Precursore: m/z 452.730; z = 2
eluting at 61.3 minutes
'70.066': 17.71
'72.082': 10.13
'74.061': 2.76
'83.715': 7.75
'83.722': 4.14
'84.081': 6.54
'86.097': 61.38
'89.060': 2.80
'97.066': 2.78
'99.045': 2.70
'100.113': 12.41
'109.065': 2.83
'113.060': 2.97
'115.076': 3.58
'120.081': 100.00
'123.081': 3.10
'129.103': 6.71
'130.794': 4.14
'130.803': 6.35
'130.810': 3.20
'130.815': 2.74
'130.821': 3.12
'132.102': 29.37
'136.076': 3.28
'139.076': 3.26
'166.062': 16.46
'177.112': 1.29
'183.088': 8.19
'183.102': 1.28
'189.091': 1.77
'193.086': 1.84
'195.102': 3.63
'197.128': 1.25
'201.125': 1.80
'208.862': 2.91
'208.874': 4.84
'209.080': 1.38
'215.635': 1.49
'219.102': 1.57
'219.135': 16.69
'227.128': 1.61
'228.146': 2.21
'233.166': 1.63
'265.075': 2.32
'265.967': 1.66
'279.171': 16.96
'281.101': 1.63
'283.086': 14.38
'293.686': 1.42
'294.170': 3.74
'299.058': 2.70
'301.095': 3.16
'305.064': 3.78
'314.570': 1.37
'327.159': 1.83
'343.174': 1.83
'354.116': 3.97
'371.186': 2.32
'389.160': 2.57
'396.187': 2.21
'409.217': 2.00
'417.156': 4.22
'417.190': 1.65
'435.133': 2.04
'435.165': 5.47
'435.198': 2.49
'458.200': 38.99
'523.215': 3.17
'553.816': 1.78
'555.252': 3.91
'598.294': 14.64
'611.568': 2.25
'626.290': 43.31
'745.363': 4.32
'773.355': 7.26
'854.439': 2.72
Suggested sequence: ARDDPAFL
Probability correct: 0.99
Modifications: none
Formula: C40H61N11O13
Intensity explained: 58%
Source protein: Protein unc-50 homolog (UNC50, Q53HI1)
Species: Homo sapiens
Residues the ladder does not order: A1-R2
Annotated peaks: y1 132.10; y2 279.17; b2 228.15; b3 343.17; b4 458.20; b5 555.25; b6 626.29; b7 773.36; a6 598.29; a7 745.36; imm P 70.07; imm L/I 86.10; imm F 120.08

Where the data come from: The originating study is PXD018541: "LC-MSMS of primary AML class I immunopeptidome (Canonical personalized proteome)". This one is from Homo sapiens. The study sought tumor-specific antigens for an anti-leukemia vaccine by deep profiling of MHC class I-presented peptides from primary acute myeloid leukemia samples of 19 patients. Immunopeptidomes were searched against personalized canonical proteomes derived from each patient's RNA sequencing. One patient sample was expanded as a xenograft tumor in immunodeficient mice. About 98 million thawed leukemic blasts were snap-frozen. MHC class I peptides were immunopurified and analysed by label-free LC-MS/MS on a Q Exactive HF, mostly in two technical replicates per sample. The sample: material: leukemic blasts; clinical group: acute myeloid leukemia; extract: MHC class I peptides. Protease treatment was omitted before the peptides were measured. Analysis was carried out on Q Exactive HF.